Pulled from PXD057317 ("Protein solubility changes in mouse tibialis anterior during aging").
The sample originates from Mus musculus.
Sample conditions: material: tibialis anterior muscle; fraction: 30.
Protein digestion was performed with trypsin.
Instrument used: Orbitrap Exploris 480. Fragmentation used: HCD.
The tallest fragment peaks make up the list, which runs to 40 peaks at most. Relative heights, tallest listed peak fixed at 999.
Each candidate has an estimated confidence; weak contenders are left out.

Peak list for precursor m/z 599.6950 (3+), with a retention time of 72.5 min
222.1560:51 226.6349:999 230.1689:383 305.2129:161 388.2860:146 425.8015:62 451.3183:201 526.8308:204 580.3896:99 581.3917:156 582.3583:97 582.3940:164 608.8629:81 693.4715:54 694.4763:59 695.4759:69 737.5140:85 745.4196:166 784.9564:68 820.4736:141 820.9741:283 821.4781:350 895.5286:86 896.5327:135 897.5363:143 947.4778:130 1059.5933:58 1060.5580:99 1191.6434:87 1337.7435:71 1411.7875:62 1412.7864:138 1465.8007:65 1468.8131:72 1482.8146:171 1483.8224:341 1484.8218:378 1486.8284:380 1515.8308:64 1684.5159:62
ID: (+304.21)-K(+304.21)ISDYMK(+304.21) - very high, 99%
Modifications: a TMTpro tag on the N-terminus, a TMTpro tag on K1 and a TMTpro tag on K7
Molecular formula: C63[13C]21H140N12[15N]6O21S
Theoretical neutral mass: 1796.0688 Da
Precursor mass error: -3.1 ppm
Explained intensity: 18%
Fragment ions: 526.8308 = b4++; 451.3183 = y1; 745.4196 = y3; 305.2129 = whole tag; 947.4778 = y5; 1060.5580 = y6; 582.3583 = y2; 737.5140 = b1; 425.8015 = b2++